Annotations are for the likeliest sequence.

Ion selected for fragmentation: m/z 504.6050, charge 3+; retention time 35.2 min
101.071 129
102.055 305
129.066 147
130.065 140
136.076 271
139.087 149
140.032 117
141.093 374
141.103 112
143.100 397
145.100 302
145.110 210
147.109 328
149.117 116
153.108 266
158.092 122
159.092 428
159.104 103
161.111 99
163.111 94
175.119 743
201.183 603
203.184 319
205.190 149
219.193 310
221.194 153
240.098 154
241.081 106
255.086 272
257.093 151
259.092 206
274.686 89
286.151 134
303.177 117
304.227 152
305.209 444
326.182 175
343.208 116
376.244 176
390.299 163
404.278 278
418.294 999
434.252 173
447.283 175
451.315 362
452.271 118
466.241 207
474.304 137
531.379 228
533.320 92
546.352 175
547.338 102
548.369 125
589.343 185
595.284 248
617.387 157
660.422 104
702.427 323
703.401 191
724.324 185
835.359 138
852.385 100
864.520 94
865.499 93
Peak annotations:
175.119,y1
303.177,y2
466.241,y3
595.284,y4
724.324,y5
852.385,y6
418.294,b1
531.379,b2
660.422,b3
158.092,y1-NH3
286.151,y2-NH3
835.359,y6-NH3
390.299,a1
101.071,imm(Q)
102.055,imm(E)
136.076,imm(Y)
Plausible peptides:
1) [iTRAQ8plex]-ILEQEEYQR: 99%
Elemental formula: C59[13C]7H106N17[15N]O22 | Calculated monoisotopic mass: 1510.7934 Da | Matched intensity: 30% | Bonds covered: 8 of 8 | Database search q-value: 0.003 | Neutral mass: 1510.793 Da | Cleavage: one end was not made by the enzyme | Stretches of unproven order: none

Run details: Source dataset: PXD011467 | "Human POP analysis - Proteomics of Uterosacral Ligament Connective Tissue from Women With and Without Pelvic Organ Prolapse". In terms of species, the sample is from Homo sapiens. Experimental condition: material: uterosacral ligament connective tissue. Digestion of the proteins employed trypsin. Mass spectrometer used: Q Exactive.